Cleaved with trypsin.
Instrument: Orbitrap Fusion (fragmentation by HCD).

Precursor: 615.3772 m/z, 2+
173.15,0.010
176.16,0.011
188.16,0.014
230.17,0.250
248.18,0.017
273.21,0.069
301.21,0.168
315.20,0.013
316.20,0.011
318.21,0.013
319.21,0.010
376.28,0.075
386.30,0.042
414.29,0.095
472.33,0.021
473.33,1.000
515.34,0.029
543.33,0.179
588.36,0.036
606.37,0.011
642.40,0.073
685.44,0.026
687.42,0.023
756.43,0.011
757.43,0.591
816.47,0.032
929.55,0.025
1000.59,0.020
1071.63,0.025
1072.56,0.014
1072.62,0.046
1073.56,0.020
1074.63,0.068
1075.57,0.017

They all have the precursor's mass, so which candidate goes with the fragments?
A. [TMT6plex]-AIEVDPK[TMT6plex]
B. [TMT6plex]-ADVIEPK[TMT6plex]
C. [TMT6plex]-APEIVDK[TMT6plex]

Option: A; peptide: [TMT6plex]-AIEVDPK[TMT6plex]. Match counts for b and y ions: 11 for A, 5 for B and 3 for C.

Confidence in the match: near certain, 99%
Explained peaks:
  230.17 whole tag
  273.21 a1
  301.21 b1
  376.28 y1
  386.30 a2
  414.29 b2
  473.33 y2
  515.34 a3
  543.33 b3
  588.36 y3
  606.37 precursor-H2O 2+
  642.40 b4
  687.42 y4
  757.43 b5
  816.47 y5
  929.55 y6